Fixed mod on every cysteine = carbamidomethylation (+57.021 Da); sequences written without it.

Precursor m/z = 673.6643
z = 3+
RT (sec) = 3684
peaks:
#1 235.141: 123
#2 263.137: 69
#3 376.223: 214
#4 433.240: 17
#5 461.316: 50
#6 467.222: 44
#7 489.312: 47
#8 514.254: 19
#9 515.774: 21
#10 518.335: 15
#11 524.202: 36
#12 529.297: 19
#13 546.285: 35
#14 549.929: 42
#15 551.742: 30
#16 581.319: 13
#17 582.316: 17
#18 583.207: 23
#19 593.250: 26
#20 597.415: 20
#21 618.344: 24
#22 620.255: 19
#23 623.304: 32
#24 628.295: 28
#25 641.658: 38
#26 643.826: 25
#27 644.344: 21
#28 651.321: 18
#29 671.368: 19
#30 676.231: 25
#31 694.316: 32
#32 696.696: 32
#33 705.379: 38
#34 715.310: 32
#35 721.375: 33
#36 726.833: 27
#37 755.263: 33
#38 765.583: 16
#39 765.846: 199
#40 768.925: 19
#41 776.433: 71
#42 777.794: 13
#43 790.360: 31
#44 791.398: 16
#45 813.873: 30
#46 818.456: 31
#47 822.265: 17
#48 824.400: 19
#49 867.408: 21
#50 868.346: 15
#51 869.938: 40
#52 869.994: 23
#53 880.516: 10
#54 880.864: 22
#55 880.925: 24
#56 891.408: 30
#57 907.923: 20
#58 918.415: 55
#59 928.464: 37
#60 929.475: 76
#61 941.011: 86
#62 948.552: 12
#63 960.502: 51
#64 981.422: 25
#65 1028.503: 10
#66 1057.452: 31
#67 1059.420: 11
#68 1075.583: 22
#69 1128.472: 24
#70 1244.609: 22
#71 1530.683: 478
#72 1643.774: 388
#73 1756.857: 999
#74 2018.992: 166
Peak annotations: y3 = 467.22 | y6 = 776.43 | y8 = 1028.50 | y13 = 1530.68 | y13 2+ = 765.85 | y14 = 1643.77 | y15 = 1756.86 | y16 2+ = 928.46 | b2 = 263.14 | b3 = 376.22 | b4 = 489.31 | y14-NH3 2+ = 813.87 | y15-H2O 2+ = 869.94 | a2 = 235.14 | a4 = 461.32 | parent = 2018.99
Peptide call: YVLLGDDSQHDPVLYER 0.90
Modifications: none
Molecular formula: C90H135N23O30
Theoretical neutral mass: 2017.9745 Da
Matched intensity: 66%
Backbone bonds with an ion: 7 of 16
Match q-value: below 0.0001
Precursor neutral mass: 2017.971 Da
Residues the ladder does not order: G5-Q9, H10-D11, P12-L14, Y15-R17

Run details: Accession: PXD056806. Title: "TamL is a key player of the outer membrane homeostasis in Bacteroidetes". The sample was prepared from Flavobacterium johnsoniae. Experimental condition: medium: CYE medium. The digestion used trypsin. The instrument was timsTOF Pro.